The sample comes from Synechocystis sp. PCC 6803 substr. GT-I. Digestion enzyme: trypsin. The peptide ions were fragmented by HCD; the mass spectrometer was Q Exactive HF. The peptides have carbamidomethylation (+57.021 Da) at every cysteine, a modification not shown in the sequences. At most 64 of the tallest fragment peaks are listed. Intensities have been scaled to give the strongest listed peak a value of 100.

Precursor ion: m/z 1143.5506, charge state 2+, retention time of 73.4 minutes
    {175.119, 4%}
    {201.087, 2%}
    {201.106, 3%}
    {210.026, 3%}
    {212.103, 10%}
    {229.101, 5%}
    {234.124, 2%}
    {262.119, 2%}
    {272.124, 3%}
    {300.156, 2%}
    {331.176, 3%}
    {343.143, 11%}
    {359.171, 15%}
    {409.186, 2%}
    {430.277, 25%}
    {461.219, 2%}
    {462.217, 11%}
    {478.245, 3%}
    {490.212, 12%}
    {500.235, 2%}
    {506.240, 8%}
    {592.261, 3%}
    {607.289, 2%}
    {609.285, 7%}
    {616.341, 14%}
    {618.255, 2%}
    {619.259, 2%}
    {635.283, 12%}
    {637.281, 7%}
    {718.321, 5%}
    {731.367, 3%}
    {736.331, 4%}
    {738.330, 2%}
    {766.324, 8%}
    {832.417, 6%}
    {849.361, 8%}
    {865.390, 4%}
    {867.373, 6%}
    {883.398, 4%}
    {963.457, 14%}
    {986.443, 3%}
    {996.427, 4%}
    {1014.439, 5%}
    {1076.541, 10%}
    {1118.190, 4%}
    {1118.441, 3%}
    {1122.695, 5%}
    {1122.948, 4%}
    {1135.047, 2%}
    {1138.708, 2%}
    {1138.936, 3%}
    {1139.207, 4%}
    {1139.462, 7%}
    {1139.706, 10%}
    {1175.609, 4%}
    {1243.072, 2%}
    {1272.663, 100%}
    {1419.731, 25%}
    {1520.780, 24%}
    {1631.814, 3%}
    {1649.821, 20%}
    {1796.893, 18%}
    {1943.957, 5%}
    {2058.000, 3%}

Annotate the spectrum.
175.119: y(1)+, 201.106: a(2)+, 212.103: internal PN, 229.101: b(2)+, 234.124: internal NF-CO, 262.119: internal NF, 272.124: internal DGV, 343.143: b(3)+, 359.171: internal PNF, 409.186: internal NFF, 430.277: y(4)+, 462.217: a(4)+, 490.212: b(4)+, 506.240: internal PNFF, 609.285: a(5)+, 616.341: y(6)+, 635.283: internal PNFFE, 637.281: b(5)+, 731.367: y(7)+, 736.331: internal PNFFET, 738.330: a(6)+, 766.324: b(6)+, 832.417: y(8)+, 849.361: b(7)-H2O+, 867.373: b(7)+, 963.457: y(9)+, 986.443: a(8)+, 996.427: b(8)-H2O+, 1014.439: b(8)+, 1076.541: y(10)+, 1135.047: precursor-NH3++, 1175.609: y(11)+, 1272.663: y(12)+, 1419.731: y(13)+, 1520.780: y(14)+, 1631.814: y(15)-H2O+, 1649.821: y(15)+, 1796.893: y(16)+, 1943.957: y(17)+, 2058.000: y(18)+

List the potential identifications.
MPNFFETFPVIMTDADGVVR - confident, 99%

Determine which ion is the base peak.
It is y(12)+ at m/z 1272.663: the last 12 residues (PVIMTDADGVVR), charge 1+.

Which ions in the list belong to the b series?
b2, b3, b4, b5, b6, b7 and b8.